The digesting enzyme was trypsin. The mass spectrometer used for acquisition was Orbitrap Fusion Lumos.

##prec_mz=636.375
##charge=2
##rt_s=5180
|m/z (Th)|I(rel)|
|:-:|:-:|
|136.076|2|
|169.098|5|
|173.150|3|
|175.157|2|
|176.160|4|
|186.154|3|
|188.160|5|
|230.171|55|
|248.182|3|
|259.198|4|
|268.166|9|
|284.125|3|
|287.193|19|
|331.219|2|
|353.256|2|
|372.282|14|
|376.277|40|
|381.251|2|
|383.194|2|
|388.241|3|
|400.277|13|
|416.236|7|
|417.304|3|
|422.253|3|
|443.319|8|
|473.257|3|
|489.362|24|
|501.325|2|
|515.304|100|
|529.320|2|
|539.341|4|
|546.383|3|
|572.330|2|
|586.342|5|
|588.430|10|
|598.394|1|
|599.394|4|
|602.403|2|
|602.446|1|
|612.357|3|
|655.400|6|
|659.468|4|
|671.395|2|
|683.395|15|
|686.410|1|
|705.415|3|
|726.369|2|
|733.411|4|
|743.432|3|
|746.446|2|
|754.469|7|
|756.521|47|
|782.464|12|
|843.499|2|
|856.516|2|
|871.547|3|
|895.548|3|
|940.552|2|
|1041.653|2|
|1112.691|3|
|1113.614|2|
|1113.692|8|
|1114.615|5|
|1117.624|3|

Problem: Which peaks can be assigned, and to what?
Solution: 376.277: y1 +K(+229.16) | 539.341: y2 +Y | 686.410: y3 +F | 743.432: y4 +G | 856.516: y5 +L | 287.193: b1 +(+229.16)-G | 416.236: b2 +E | 529.320: b3 +L | 586.342: b4 +G | 733.411: b5 +F | 259.198: a1 | 388.241: a2 | 501.325: a3 | 705.415: a5 | 136.076: Imm-Y | 230.171: tag ion

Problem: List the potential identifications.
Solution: (+229.16)-GELGFYK(+229.16)
Confidence in the match: near certain, 99%

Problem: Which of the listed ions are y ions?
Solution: y1, y2, y3, y4 and y5.

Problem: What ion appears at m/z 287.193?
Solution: Peak m/z 287.193 -> b1: the first residue (G), charge 1+.